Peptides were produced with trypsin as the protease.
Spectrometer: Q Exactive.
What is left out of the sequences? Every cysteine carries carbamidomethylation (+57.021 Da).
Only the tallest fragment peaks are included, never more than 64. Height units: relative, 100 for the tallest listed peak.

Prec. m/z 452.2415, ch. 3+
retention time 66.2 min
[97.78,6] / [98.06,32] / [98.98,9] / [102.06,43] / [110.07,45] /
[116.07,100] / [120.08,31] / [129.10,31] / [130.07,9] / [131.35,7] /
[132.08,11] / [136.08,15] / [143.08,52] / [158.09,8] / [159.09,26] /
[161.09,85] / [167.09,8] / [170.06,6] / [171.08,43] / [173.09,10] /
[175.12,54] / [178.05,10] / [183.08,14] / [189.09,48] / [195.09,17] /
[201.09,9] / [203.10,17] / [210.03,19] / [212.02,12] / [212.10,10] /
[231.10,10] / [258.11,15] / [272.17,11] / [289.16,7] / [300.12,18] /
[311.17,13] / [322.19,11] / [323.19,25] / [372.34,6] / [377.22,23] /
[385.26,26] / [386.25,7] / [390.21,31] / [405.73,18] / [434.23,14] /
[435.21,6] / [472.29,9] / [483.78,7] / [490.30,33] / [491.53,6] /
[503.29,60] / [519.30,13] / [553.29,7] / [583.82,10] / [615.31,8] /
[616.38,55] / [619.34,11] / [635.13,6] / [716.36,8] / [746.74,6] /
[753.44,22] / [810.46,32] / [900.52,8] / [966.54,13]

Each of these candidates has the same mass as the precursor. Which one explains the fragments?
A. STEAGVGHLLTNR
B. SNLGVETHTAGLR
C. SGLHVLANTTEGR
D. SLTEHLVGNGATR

Option A.

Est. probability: 0.99
Explained peaks: 175.12 -> y1; 289.16 -> y2; 390.21 -> y3; 503.29 -> y4; 616.38 -> y5; 753.44 -> y6; 810.46 -> y7; 405.73 -> y7(2+); 966.54 -> y9; 483.78 -> y9(2+); 519.30 -> y10(2+); 583.82 -> y11(2+); 189.09 -> b2; 158.09 -> y1-NH3; 171.08 -> b2-H2O; 300.12 -> b3-H2O; 161.09 -> a2; 167.09 -> internal GH-CO; 173.09 -> internal EA-CO; 183.08 -> internal EA-H2O; 195.09 -> internal GH; 201.09 -> internal EA; 203.10 -> internal TE-CO; 231.10 -> internal TE; 258.11 -> internal EAG; 102.06 -> immonium E; 110.07 -> immonium H